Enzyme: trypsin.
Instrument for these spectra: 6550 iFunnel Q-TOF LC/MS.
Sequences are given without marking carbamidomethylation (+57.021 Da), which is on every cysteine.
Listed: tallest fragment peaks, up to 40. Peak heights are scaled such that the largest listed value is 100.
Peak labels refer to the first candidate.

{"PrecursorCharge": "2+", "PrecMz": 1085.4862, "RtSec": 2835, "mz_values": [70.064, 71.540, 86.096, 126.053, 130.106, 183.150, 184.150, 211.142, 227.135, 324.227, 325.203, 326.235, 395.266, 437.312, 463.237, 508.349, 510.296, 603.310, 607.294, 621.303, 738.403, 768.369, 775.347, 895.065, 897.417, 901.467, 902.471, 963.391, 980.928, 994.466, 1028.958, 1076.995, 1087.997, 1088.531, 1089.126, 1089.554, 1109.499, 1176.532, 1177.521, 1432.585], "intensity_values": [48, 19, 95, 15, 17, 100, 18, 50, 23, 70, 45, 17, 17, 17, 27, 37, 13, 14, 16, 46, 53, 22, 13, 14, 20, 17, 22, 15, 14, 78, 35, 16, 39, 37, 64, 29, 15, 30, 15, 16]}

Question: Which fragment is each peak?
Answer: 463.237 [y4]; 621.303 [y6 +GT]; 768.369 [y7 +F]; 897.417 [y8 +E]; 994.466 [y9 +P]; 1109.499 [y10 +D]; 1432.585 [y12 +YC]; 1028.958 [y18^2]; 211.142 [b2 +IP]; 324.227 [b3 +I]; 437.312 [b4 +I]; 508.349 [b5 +A]; 738.403 [b7 +DD]; 901.467 [b8 +Y]; 1176.532 [b10 +CD]; 183.150 [a2]; 1076.995 [p-17^2]; 395.266 [PIIA internal]; 510.296 [PIIAD internal]; 70.064 [P immonium]; 86.096 [L/I immonium]

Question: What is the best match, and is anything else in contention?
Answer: IPIIADDYCDPEFGTGCVK 99%

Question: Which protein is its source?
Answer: Valine--tRNA ligase (valS, A0A7L9GGR4), residues 256 to 274.

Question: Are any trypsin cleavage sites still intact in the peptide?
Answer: It has none.